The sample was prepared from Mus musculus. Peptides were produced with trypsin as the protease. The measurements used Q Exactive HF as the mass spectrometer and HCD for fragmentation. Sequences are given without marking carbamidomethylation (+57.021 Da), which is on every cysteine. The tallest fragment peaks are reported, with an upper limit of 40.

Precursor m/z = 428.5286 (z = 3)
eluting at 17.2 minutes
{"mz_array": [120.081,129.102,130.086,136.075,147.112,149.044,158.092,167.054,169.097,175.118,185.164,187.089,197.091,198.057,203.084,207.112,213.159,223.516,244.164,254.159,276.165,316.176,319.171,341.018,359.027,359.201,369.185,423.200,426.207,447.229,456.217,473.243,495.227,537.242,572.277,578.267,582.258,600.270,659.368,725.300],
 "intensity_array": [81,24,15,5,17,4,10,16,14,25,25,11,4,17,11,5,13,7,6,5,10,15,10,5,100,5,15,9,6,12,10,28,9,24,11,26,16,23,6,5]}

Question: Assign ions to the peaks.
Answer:
ion	m/z
imm(F)	120.081
y1-NH3+	158.092
y1+	175.118
b2+	254.159
y2+	276.165
y3-CH4SO+	359.201
b3+	369.185
y3+	423.200
b4+	426.207
y4-CH4SO+	473.243
b5-H2O+	495.227
y4+	537.242
a6+	572.277
b6-H2O+	582.258
b6+	600.270

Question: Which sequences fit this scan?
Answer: RPDGSSFNM(+15.99)TR, secure